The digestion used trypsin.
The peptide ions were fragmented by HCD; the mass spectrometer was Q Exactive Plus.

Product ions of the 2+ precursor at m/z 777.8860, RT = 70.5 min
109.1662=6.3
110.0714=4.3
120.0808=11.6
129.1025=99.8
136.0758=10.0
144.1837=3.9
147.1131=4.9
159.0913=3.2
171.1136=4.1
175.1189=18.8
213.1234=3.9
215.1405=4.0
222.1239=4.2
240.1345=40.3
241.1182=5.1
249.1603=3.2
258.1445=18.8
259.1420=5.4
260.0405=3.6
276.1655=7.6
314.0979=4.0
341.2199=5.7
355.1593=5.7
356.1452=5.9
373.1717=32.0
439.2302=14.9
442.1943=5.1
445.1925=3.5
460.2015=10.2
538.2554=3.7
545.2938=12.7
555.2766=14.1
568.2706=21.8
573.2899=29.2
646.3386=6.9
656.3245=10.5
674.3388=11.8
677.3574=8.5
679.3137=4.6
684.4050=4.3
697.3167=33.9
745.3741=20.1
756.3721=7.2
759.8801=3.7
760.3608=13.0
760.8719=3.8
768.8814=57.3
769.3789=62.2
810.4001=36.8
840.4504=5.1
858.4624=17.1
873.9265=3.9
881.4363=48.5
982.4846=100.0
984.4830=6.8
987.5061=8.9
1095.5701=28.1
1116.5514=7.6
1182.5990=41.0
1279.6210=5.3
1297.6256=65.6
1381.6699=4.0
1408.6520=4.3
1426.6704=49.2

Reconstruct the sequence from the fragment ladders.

The precursor, m/z 777.8860 with charge state 2+, has neutral mass 1553.757 Da.

The y series goes from the C-terminus, and its starting value is water plus a proton (19.018):
y1 175.1189: +156.1011 = R
y2 276.1655: +101.0466 = T
y3 439.2302: +163.0647 = Y
y4 568.2706: +129.0404 = E
y5 697.3167: +129.0461 = E
y6 810.4001: +113.0834 = L/I
y7 881.4363: +71.0362 = A
y8 982.4846: +101.0483 = T
y9 1095.5701: +113.0855 = L/I
y10 1182.5990: +87.0289 = S
y11 1297.6256: +115.0266 = D
y12 1426.6704: +129.0448 = E
Difference between MH+ and the last y ion: 128.09 = K

In the b series, reading runs from the N-terminus and begins at a proton (1.007):
b2 258.1445: +257.1372 = possibly E + K, or R + T (order not shown)
b3 373.1717: +115.0272 = D
b4 460.2015: +87.0298 = S
b5 573.2899: +113.0884 = L/I
b6 674.3388: +101.0489 = T
b7 745.3741: +71.0353 = A
b8 858.4624: +113.0883 = L/I
b9 987.5061: +129.0437 = E
b10 1116.5514: +129.0453 = E
Whole peptide (MH+, less water) minus the last b ion: 420.20 = an unassigned stretch

The matched peptide is KEDSLTALEEYTR, calculated mass 1553.757 Da. The mass differences alone cannot distinguish L from I.

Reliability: 99%
Fragment annotation:
y1 175.1189
y2 276.1655
y3 439.2302
y4 568.2706
y5 697.3167
y6 810.4001
y7 881.4363
y8 982.4846
y9 1095.5701
y10 1182.5990
y11 1297.6256
y12 1426.6704
b2 258.1445
b3 373.1717
b4 460.2015
b5 573.2899
b6 674.3388
b7 745.3741
b8 858.4624
b9 987.5061
b10 1116.5514
y2-NH3 259.1420
y12-H2O 1408.6520
b2-H2O 240.1345
b2-NH3 241.1182
b3-H2O 355.1593
b3-NH3 356.1452
b4-H2O 442.1943
b5-H2O 555.2766
b6-H2O 656.3245
b8-H2O 840.4504
a5 545.2938
a6 646.3386
p-H2O²⁺ 768.8814
p-NH3²⁺ 769.3789
internal LT 215.1405
internal EDSL 445.1925
immonium Y 136.0758